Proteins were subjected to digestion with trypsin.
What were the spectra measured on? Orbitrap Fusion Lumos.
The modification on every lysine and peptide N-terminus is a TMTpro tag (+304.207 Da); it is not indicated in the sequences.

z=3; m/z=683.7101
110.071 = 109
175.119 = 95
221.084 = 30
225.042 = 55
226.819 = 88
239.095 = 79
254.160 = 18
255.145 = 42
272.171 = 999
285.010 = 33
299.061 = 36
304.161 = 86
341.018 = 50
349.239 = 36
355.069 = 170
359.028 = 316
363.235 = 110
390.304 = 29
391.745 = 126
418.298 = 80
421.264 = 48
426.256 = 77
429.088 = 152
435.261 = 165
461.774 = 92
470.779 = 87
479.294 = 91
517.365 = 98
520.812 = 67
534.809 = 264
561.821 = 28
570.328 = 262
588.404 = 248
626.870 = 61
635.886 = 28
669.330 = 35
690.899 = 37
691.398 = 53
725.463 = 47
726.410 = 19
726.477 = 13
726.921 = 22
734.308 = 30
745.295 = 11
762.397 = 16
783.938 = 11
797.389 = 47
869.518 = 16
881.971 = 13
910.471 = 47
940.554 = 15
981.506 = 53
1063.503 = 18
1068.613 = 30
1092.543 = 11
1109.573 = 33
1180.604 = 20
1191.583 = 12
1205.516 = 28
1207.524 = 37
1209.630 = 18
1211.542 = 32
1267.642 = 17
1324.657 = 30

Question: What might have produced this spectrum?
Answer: IVAHGSAQALQANPDPR 99%

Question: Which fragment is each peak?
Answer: 272.171 = y2+, 534.809 = b8++, 570.328 = b9++, 588.404 = b3+, 435.261 = b6++, 391.745 = b5++, 363.235 = b4++, 110.071 = imm(H), 517.365 = b2+, 175.119 = y1+, 461.774 = b7-H2O++, 470.779 = b7++, 418.298 = b1+, 426.256 = b6-H2O++, 626.870 = b10++, 691.398 = b11++ isotope, 981.506 = y9+, 910.471 = y8+, 797.389 = y7+, 725.463 = b4+, 255.145 = y2-NH3+, 690.899 = b11++, 669.330 = y6+, 1109.573 = y10+, 1068.613 = b8+, 1324.657 = y13+, 390.304 = a1+, 1180.604 = y11+, 254.160 = y2-H2O+, 1267.642 = y12+, 869.518 = b6+, 940.554 = b7+, 1092.543 = y10-NH3+

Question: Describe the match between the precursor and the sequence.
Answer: The error is -0.1 ppm, given a calculated m/z of 683.7102.

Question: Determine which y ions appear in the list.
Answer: y1, y2, y6, y7, y8, y9, y10, y11, y12 and y13.